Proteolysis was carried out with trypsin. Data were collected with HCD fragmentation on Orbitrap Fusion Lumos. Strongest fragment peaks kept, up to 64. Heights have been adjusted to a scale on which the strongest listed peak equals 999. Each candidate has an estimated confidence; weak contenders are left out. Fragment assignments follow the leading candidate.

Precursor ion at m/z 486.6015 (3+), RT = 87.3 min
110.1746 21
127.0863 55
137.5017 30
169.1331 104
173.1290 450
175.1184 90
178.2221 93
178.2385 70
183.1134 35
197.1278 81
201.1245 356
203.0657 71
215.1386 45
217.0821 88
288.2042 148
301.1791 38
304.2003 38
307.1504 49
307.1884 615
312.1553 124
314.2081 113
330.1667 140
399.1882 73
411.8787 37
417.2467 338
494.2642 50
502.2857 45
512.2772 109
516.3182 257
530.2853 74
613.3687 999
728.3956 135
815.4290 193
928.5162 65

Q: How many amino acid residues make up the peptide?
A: 13 residues.

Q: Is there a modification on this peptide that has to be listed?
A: No reportable modification.

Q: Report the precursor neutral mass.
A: 1456.783 Da, the result of (m/z minus 1.00728) times 3.

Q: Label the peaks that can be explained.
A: 175.1184: y(1) +R | 288.2042: y(2) +L | 417.2467: y(3) +E | 516.3182: y(4) +V | 613.3687: y(5) +P | 307.1884: y(5) 2+ | 728.3956: y(6) +D | 815.4290: y(7) +S | 928.5162: y(8) +L | 201.1245: b(2) +SL | 314.2081: b(3) +L | 530.2853: b(5) +SE | 183.1134: b(2)-H2O | 512.2772: b(5)-H2O | 173.1290: a(2) | 502.2857: a(5) | 169.1331: internal-PV-CO | 197.1278: internal-PV | 203.0657: internal-SD | 217.0821: internal-SE | 312.1553: internal-DPV | 330.1667: internal-LSE | 399.1882: internal-SDPV

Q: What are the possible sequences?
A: SLLSELSDPVELR (99%)